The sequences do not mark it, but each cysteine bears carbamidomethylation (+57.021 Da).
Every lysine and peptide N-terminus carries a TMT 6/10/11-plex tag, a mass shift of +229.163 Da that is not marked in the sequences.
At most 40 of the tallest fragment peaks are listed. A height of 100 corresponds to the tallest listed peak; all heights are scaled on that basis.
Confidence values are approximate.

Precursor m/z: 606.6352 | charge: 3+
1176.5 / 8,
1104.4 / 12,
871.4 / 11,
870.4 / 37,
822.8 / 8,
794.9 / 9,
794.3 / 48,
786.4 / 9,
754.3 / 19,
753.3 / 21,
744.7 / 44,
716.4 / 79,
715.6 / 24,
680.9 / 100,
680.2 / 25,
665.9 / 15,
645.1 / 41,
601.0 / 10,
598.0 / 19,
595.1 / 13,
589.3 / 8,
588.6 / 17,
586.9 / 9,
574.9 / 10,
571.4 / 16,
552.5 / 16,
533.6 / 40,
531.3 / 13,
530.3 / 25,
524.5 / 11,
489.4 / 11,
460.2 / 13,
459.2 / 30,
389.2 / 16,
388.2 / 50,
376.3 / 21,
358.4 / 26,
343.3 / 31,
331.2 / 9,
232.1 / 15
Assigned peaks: 232.1 = y2, 331.2 = y3, 388.2 = y4, 389.2 = y4 isotope, 459.2 = y5, 530.3 = y6, 588.6 = b8(2+), 601.0 = prec-18(3+), 645.1 = b9(2+), 680.2 = b10(2+), 715.6 = b11(2+), 744.7 = b12(2+), 794.3 = b13(2+), 822.8 = b14(2+)
Candidates, best first:
1) SPMQEEEDLAAGVGR, fairly high
Modified residues: only the fixed ones
Molecular formula: C72[13C]4H125N20[15N]O28S
Source protein: Ubiquitin carboxyl-terminal hydrolase BAP1 (BAP1, Q92560)
Position in protein: 369-383
Organism: Homo sapiens

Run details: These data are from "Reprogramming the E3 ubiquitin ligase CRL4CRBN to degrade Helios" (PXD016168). Sample species: Homo sapiens. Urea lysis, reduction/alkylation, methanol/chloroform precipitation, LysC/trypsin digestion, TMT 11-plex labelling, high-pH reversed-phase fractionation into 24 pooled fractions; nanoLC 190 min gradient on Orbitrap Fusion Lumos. Sample details: run type: fraction series; strain: Jurkat; material: cells; health: T-cell acute lymphoblastic leukemia cell line; time: 4 hours; tmt channels: vehicle (DMSO) x3, ALV1 1 µM, ALV2 1 µM; fraction: 2. The enzyme used for digestion was trypsin. MS2 spectra: CID, acquired on Orbitrap Fusion Lumos. Fragment m/z values are accurate only to about 0.5.